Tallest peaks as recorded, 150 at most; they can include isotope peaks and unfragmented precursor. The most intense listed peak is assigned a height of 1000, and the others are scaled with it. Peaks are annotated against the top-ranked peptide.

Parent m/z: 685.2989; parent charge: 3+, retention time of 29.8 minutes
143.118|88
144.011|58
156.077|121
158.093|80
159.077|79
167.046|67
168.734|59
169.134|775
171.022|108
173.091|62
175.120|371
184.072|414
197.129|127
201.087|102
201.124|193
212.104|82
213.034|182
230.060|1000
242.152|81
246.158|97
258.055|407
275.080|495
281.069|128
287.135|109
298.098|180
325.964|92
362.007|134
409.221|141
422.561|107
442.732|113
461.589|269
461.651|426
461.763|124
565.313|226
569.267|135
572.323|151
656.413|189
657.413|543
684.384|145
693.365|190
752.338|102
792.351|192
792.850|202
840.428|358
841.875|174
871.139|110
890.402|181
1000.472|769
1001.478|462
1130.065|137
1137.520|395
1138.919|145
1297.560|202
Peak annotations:
175.120: y(1) +R
246.158: y(2) +A
409.221: y(3) +Y
565.313: y(5) +GV
693.365: y(6) +Q
840.428: y(7) +F
1000.472: y(8) +C(+57.02)
1137.520: y(9) +H
569.267: y(9)++
1297.560: y(10) +C(+57.02)
792.351: y(13)++ +TGQ
841.875: y(14)++ +V
890.402: y(15)++ +P
275.080: b(2) +C(+57.02)N
158.093: y(1)-NH3
258.055: b(2)-NH3
287.135: internal-TGQ
792.850: y(13)++ iso1
1001.478: y(8) iso1
Candidate sequences:
- C(+57.02)NPVTGQC(+57.02)HC(+57.02)FQGVYAR [0.99]
Formula: C85H128N28O26S3
Mass error: +1.6 ppm

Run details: The sample under study is from Homo sapiens. Extracellular vesicles isolated from the culture of Merkel cell carcinoma cell lines; proteins digested and analysed by LC-MS/MS on a Q Exactive. Sample details: health: Merkel cell carcinoma; material: extracellular vesicles (exosomes) from cell culture; strain: MCC26. MS/MS fragmentation: HCD.